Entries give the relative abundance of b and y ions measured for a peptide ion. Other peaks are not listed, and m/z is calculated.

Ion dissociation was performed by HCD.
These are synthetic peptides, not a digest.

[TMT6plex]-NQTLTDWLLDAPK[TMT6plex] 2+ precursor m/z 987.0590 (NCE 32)
  344.213, 11.1 <b1>
  376.276, 20.0 <y1>
  472.272, 13.3 <b2>
  473.328, 75.5 <y2>
  544.366, 100.0 <y3>
  573.319, 15.6 <b3>
  659.393, 17.8 <y4>
  686.403, 17.8 <b4>
  772.477, 15.6 <y5>
  787.451, 11.1 <b5>
  902.478, 55.6 <b6>
  1071.640, 22.2 <y7>
  1088.557, 15.6 <b7>
  1186.667, 4.4 <y8>
  1201.641, 17.8 <b8>
  1287.715, 8.9 <y9>
  1314.725, 8.9 <b9>
  1400.799, 4.4 <y10>
  1429.752, 46.7 <b10>
  1500.790, 13.3 <b11>

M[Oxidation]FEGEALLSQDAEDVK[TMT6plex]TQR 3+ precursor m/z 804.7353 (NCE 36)
  175.119, 81.0 <y1>
  295.111, 63.0 <b2>
  303.178, 7.0 <y2>
  404.225, 11.0 <y3>
  424.154, 35.0 <b3>
  430.779, 41.0 <y5 2+>
  481.175, 7.0 <b4>
  488.293, 15.0 <y6 2+>
  588.333, 62.0 <y8 2+>
  645.846, 16.0 <y9 2+>
  709.875, 15.0 <y10 2+>
  753.391, 99.0 <y11 2+>
  809.934, 100.0 <y12 2+>
  860.552, 31.0 <y5>
  866.476, 54.0 <y13 2+>
  901.994, 48.0 <y14 2+>
  966.515, 27.0 <y15 2+>
  995.026, 67.0 <y16 2+>
  1059.547, 35.0 <y17 2+>
  1104.621, 16.0 <y7>
  1175.658, 23.0 <y8>
  1290.685, 20.0 <y9>
  1505.776, 28.0 <y11>
  1618.860, 12.0 <y12>

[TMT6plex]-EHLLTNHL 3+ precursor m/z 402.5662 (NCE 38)
  132.102, 3.0 <y1>
  248.639, 20.0 <b2 2+>
  269.161, 29.0 <y2>
  305.182, 12.0 <b3 2+>
  359.213, 85.0 <b1>
  361.724, 3.0 <b4 2+>
  383.204, 5.0 <y3>
  412.247, 1.0 <b5 2+>
  484.251, 8.0 <y4>
  496.272, 100.0 <b2>
  597.336, 4.0 <y5>
  609.356, 16.0 <b3>
  722.440, 3.0 <b4>

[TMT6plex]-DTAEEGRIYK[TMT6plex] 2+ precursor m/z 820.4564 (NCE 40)
  345.197, 60.0 <b1>
  376.276, 54.0 <y1>
  433.276, 24.0 <y5 2+>
  446.245, 24.0 <b2>
  494.749, 12.0 <b7 2+>
  497.798, 13.0 <y6 2+>
  517.282, 28.0 <b3>
  539.339, 46.0 <y2>
  646.325, 32.0 <b4>
  648.361, 100.0 <y9 2+>
  652.423, 33.0 <y3>
  775.367, 37.0 <b5>
  865.546, 22.0 <y5>
  988.490, 10.0 <b7>
  994.588, 20.0 <y6>
  1123.631, 17.0 <y7>
  1264.637, 10.0 <b9>
  1295.716, 39.0 <y9>

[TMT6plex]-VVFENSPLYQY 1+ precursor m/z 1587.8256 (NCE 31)
  310.140, 3.0 <y2>
  329.239, 39.0 <b1>
  428.307, 47.0 <b2>
  473.203, 4.0 <y3>
  575.375, 36.0 <b3>
  683.340, 17.0 <y5>
  704.418, 59.0 <b4>
  770.372, 4.0 <y6>
  818.461, 83.0 <b5>
  905.493, 100.0 <b6>
  1002.546, 9.0 <b7>
  1115.630, 52.0 <b8>
  1278.693, 38.0 <b9>
  1406.752, 21.0 <b10>

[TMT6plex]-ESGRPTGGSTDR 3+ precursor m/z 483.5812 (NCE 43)
  175.119, 100.0 <y1>
  290.146, 3.0 <y2>
  330.187, 9.0 <b4 2+>
  359.213, 17.0 <b1>
  391.194, 3.0 <y3>
  395.688, 4.0 <y8 2+>
  446.245, 16.0 <b2>
  478.226, 3.0 <y4>
  486.259, 6.0 <b8 2+>
  503.266, 15.0 <b3>
  529.775, 7.0 <b9 2+>
  535.247, 6.0 <y5>
  545.765, 8.0 <y11 2+>
  592.269, 27.0 <y6>
  637.812, 7.0 <b11 2+>
  693.316, 21.0 <y7>
  790.369, 34.0 <y8>

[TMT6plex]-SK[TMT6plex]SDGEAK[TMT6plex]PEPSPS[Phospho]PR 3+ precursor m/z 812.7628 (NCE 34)
  175.119, 17.0 <y1>
  272.172, 100.0 <y2>
  317.202, 5.0 <b1>
  438.763, 16.0 <b4 2+>
  531.795, 3.0 <b6 2+>
  536.223, 4.0 <y4>
  567.314, 2.0 <b7 2+>
  674.460, 2.0 <b2>
  720.308, 4.0 <y6>
  745.943, 51.0 <b8 2+>
  858.990, 47.0 <b10 2+>
  876.519, 21.0 <b4>
  946.403, 3.0 <y8>
  951.033, 14.0 <b12 2+>
  1062.583, 5.0 <b6>

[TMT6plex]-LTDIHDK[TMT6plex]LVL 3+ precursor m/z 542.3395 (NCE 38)
  231.170, 3.0 <y2>
  343.254, 4.0 <b1>
  405.240, 12.0 <b5 2+>
  444.302, 3.0 <b2>
  462.753, 45.0 <b6 2+>
  477.303, 9.0 <y6 2+>
  533.845, 4.0 <y7 2+>
  559.329, 100.0 <b3>
  641.382, 4.0 <b7 2+>
  641.882, 2.0 <y9 2+>
  672.413, 27.0 <b4>
  697.924, 2.0 <b8 2+>
  701.512, 7.0 <y4>
  816.539, 11.0 <y5>
  924.499, 1.0 <b6>
  953.598, 2.0 <y6>

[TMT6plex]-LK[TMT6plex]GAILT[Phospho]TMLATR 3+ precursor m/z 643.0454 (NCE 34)
  175.119, 51.0 <y1>
  276.167, 11.0 <y2>
  343.254, 21.0 <b1>
  347.204, 22.0 <y3>
  350.760, 22.0 <b2 2+>
  379.270, 13.0 <b3 2+>
  414.789, 74.0 <b4 2+>
  460.288, 24.0 <y4>
  471.331, 85.0 <b5 2+>
  527.873, 100.0 <b6 2+>
  591.328, 20.0 <y5>
  618.380, 5.0 <b7 2+>
  692.376, 78.0 <y6>
  734.424, 14.0 <b9 2+>
  790.966, 7.0 <b10 2+>
  792.941, 12.0 <y12 2+>

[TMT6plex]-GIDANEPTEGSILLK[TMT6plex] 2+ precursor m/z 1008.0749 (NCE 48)
  287.192, 61.0 <b1>
  376.276, 35.0 <y1>
  400.276, 23.0 <b2>
  489.360, 16.0 <y2>
  515.303, 100.0 <b3>
  586.340, 20.0 <b4>
  602.444, 9.0 <y3>
  700.383, 30.0 <b5>
  715.528, 2.0 <y4>
  829.425, 17.0 <b6>
  859.581, 2.0 <y6>
  926.478, 1.0 <b7>